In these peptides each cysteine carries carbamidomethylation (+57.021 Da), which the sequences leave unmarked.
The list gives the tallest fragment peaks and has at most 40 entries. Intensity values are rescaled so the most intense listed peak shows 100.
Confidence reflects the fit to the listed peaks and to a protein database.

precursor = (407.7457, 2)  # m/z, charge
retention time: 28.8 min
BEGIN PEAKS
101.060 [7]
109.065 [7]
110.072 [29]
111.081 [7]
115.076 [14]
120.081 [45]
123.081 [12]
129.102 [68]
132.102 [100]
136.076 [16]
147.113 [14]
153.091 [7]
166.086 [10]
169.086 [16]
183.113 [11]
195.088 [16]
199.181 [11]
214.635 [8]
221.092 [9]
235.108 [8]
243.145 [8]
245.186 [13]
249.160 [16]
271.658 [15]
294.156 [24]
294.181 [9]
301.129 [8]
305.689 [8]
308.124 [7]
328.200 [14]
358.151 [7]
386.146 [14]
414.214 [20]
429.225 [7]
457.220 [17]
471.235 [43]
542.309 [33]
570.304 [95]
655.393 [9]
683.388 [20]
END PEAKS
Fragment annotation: 132.102: y1, 245.186: y2, 414.214: b3, 471.235: b4, 570.304: b5, 683.388: b6, 249.160: a2, 542.309: a5, 655.393: a6, 195.088: internal-HG, 294.156: internal-HGV, 301.129: internal-YH, 358.151: internal-YHG, 457.220: internal-YHGV, 110.072: imm H, 136.076: imm Y
ID: IYHGVIL
Probability: 90%
Error: +2.4 ppm; Bonds covered: 4 of 6; Precursor neutral mass: 813.477 Da

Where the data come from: Taxon: Legionella pneumophila. The proteins underwent trypsin digestion. Instrument: Q Exactive; fragmentation: HCD.